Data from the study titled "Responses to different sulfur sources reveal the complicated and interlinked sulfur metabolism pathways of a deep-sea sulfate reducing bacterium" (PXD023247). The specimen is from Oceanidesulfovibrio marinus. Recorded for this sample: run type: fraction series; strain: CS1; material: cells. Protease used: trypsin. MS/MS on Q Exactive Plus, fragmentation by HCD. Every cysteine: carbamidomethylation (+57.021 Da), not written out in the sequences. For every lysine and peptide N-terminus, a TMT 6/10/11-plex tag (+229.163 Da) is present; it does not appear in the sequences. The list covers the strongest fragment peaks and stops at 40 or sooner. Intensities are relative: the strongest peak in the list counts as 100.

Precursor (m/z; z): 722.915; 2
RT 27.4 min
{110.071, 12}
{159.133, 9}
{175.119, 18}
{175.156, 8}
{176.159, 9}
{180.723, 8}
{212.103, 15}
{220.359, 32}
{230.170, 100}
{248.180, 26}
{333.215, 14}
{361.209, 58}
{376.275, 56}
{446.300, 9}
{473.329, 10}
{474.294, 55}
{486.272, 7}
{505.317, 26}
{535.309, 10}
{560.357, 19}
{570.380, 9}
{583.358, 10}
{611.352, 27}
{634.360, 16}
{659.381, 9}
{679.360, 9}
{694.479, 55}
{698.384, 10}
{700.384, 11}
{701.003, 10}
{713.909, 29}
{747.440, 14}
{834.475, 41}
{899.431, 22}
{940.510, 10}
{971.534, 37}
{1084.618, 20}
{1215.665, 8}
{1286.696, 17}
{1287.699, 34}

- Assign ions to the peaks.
  376.275  y(1)
505.317  y(2)
634.360  y(3)
747.440  y(4)
834.475  y(5)
971.534  y(6)
486.272  y(6)^2+
1084.618  y(7)
361.209  b(1)
474.294  b(2)
611.352  b(3)
698.384  b(4)
940.510  b(6)
333.215  a(1)
446.300  a(2)
583.358  a(3)
713.909  precursor-H2O^2+
110.071  Imm-H
230.170  intact tag

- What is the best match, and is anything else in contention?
  MLHSLEEK - 99%

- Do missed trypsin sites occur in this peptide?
  The peptide contains none.

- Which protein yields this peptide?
  PAS domain S-box protein (E8L03_20440, A0ABX6NND6), residues 248 to 255; it is shared, with other genes numbering 1.

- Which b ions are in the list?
  b1, b2, b3, b4 and b6.

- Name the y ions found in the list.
  y1, y2, y3, y4, y5, y6 and y7.